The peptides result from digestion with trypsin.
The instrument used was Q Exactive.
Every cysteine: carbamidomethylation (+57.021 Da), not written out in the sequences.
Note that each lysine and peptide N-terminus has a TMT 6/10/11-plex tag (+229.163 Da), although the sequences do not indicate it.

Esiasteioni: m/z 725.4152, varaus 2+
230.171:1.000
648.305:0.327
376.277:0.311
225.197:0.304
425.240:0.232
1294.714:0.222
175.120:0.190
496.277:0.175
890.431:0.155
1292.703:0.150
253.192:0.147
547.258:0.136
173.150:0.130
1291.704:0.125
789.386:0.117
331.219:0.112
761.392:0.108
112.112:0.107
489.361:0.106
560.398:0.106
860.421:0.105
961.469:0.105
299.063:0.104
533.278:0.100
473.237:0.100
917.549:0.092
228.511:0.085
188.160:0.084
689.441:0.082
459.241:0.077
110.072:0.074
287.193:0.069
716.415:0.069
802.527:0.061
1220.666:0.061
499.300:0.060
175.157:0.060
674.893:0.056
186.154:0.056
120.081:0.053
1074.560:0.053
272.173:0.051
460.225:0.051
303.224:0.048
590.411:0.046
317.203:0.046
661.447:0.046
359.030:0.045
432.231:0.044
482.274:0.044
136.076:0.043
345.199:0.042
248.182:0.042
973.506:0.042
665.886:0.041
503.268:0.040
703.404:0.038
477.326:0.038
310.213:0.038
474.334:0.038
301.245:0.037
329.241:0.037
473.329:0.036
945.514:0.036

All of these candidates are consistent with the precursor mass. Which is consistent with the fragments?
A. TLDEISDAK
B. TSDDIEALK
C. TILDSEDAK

Option B. How many b and y ions match? 3 for A, 13 for B and 3 for C.

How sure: 0.99
Interpreted peaks: 230.171: intact tag, 303.224: a1, 331.219: b1, 376.277: y1, 489.361: y2, 533.278: b3, 560.398: y3, 648.305: b4, 689.441: y4, 716.415: precursor-H2O^2, 761.392: b5, 802.527: y5, 890.431: b6, 917.549: y6, 961.469: b7, 1074.560: b8